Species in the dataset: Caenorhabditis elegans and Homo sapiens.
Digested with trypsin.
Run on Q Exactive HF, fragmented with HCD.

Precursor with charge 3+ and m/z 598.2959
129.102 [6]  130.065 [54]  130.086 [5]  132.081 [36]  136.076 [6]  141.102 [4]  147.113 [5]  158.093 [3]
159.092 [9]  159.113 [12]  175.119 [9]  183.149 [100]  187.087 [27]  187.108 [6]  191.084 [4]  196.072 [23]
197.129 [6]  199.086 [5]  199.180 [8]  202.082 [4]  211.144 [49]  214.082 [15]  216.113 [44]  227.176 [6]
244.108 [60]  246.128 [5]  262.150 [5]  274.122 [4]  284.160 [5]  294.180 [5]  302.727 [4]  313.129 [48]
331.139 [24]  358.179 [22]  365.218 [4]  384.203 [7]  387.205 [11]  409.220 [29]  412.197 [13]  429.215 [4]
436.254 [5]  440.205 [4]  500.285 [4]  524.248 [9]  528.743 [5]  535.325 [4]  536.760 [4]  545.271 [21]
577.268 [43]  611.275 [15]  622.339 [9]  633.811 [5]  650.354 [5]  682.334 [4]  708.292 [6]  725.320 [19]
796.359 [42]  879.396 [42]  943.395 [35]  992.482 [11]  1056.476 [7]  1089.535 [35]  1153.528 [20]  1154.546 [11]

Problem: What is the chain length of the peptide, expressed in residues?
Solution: The peptide is 16 residues long.

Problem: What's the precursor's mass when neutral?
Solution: By the relation M = (m/z − 1.00728) × 3, M is 1791.866 Da.

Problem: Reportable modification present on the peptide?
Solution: Yes, this peptide carries oxidation on M9.

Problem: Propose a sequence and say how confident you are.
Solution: GWSVPLPIM[Oxidation]ANSDFSR
How sure: secure

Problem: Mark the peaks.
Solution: int(PL-CO) 183.149, b2 244.108, int(PL) 211.144, b3-H2O 313.129, a2 216.113, y10(2+) 577.268, y8-CH4SO 879.396, y7 796.359, y8 943.395, y10-CH4SO 1089.535, y3 409.220, b3 331.139, int(PIM[Oxidation]) 358.179, y10-CH4SO(2+) 545.271, y10 1153.528, y6 725.320, y5 611.275, b4-H2O 412.197, int(SV-CO) 159.113, y9-CH4SO 992.482, immonium W 159.092, y4 524.248, y1 175.119, b6-H2O 622.339, y9 1056.476, int(VP) 197.129, y6-NH3 708.292, int(SV) 187.108, y9(2+) 528.743, y11(2+) 633.811, y2 262.150, int(SVP) 284.160, int(PIM[Oxidation]A) 429.215, y12(2+) 682.334, int(NS) 202.082, y1-NH3 158.093